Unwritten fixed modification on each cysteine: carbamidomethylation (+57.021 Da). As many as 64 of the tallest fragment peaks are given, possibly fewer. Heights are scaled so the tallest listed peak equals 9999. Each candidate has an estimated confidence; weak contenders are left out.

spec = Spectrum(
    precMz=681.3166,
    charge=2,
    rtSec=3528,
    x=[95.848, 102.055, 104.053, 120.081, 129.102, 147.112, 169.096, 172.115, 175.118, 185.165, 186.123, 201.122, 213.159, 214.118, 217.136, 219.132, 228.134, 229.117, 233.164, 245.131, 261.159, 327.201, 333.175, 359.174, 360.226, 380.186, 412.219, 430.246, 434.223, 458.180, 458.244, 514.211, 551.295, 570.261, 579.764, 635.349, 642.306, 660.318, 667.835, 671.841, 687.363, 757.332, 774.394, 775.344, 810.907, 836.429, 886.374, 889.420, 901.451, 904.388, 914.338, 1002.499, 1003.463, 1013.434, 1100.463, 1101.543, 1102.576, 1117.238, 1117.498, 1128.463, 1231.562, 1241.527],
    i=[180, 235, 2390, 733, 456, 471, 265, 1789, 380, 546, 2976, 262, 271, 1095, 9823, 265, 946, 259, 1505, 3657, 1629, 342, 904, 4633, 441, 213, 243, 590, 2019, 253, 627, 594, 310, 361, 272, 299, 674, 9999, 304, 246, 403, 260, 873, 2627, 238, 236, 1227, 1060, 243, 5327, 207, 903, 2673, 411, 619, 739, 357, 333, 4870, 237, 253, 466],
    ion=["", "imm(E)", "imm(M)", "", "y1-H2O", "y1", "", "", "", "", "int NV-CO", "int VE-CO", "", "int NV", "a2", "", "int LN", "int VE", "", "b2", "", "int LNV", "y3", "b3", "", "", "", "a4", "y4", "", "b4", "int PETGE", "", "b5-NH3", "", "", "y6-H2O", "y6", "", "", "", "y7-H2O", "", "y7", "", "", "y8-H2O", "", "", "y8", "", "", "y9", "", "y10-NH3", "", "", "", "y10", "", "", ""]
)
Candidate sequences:
* MLNVEDPETGEK, probability 99%
Modified residues: none
Chemical formula: C56H92N14O23S
From protein: Bifunctional cytochrome P450/NADPH--P450 reductase (BATR1942_01195, A0ABN3Z921)

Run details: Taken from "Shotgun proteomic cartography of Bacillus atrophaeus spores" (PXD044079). The biological material was derived from Bacillus atrophaeus ATCC 9372. Conditions of this sample: strain: ATCC 9372; material: spores; extract: SDS-PAGE single band, trypsin digest. Digestion protease: trypsin. Acquired on Q Exactive HF.